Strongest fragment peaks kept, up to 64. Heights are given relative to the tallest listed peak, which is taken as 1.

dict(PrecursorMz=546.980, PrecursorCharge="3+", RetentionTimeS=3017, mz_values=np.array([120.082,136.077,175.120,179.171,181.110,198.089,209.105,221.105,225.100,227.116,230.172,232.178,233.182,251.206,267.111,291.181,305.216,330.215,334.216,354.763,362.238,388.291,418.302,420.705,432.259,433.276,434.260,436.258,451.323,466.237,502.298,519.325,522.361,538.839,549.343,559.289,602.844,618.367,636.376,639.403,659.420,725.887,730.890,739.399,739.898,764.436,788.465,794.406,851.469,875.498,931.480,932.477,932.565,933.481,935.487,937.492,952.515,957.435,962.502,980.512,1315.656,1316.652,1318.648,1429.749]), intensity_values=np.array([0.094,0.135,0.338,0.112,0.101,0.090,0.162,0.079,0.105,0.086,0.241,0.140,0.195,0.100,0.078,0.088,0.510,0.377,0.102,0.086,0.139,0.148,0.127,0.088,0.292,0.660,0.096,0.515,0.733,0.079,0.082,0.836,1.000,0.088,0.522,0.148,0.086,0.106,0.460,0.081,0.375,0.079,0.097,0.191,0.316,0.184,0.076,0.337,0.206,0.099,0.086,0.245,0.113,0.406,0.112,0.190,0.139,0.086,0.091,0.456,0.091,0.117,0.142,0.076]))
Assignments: 522.361 is y2, 451.323 is y1, 549.343 is b2, 436.258 is b1, 305.216 is tag ion, 636.376 is b3, 980.512 is b6, 330.215 is y3²⁺, 659.420 is y3, 851.469 is b5, 764.436 is b4, 559.289 is b7²⁺, 952.515 is a6, 618.367 is b3-H2O, 875.498 is y5, 962.502 is b6-H2O, 788.465 is y4
Peptide matches: {"[TMTpro]-MLSQSEHAK[TMTpro]": "very strong"}
Molecular formula: C58[13C]14H121N15[15N]4O21S
Protein: Nesprin-1 (Syne1, Q6ZWR6)
Location: 635-643
Taxon: Mus musculus
Observed mass: 1637.918 Da
Stretches of unproven order: none

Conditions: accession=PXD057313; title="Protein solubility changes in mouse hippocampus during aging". The sample was obtained from Mus musculus. Conditions of this sample: run type: fraction series; material: hippocampus; fraction: 6. Proteolytic enzyme: trypsin. MS instrument: Orbitrap Exploris 480 | fragmentation: HCD.